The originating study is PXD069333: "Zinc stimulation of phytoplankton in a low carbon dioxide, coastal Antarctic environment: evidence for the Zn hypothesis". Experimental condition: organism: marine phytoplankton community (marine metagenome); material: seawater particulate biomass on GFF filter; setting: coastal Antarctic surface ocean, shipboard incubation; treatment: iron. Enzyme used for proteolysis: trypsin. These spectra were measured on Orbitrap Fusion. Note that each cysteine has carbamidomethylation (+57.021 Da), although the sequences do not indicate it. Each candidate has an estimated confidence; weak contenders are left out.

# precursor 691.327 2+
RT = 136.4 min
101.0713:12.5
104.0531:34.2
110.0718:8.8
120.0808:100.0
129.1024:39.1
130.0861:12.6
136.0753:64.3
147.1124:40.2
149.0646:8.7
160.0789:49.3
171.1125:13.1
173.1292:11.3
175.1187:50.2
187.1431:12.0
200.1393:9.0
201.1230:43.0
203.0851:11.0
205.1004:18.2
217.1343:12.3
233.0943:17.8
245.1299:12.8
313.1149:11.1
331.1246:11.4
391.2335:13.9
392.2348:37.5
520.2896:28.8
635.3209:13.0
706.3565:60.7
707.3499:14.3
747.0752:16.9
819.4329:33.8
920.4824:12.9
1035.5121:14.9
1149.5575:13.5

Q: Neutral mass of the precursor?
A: (m/z − 1.00728) × 2 = 1380.639 Da.

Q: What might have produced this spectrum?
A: {"MTNDTIADMLTR": "very high, 99%"}

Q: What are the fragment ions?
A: y6 at 706.3565 | y1 at 175.1187 | imm M at 104.0531 | y7 at 819.4329 | y4 at 520.2896 | a2 at 205.1004 | b2 at 233.0943 | y9 at 1035.5121 | y10 at 1149.5575 | y5 at 635.3209 | y8 at 920.4824 | TND internal at 331.1246 | TND-18 internal at 313.1149

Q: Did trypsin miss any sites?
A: Missed cleavages: none.